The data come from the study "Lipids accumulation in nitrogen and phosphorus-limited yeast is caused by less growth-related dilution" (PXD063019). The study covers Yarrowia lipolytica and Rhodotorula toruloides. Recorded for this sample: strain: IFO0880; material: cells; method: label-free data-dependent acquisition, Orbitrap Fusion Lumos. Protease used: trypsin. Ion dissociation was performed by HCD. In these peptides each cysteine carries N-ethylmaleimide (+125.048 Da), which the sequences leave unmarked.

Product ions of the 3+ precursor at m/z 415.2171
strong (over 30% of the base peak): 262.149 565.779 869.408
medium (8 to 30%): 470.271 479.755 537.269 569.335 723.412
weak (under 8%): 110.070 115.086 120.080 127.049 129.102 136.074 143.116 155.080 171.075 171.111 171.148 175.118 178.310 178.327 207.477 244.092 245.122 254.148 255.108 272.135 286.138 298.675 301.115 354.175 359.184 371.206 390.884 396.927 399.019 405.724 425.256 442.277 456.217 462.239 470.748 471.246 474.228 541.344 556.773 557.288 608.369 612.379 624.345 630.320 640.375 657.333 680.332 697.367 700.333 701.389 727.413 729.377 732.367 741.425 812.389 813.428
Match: LGDQLSRPN[Deamidated]SR
Match confidence: 99%
Mods: deamidation on N9
Chemical formula: C50H86N18O19
Mass error: -1.8 ppm
Share of listed intensity explained: 56%
Observed mass: 1242.629 Da
Residues whose order the peaks leave open: Q4-L5, S6-R7, P8-N9
Ion assignments:
ion	m/z
a2	143.116
b2	171.111
y1	175.118
internal DQ	244.092
y2-NH3	245.122
y2	262.149
b3	286.138
internal GDQ	301.115
y6²⁺	359.184
y4-H2O	456.217
y8-H2O²⁺	470.748
y8-NH3²⁺	471.246
y4	474.228
y8²⁺	479.755
y9²⁺	537.269
y10-H2O²⁺	556.773
y10²⁺	565.779
y6-NH3	700.333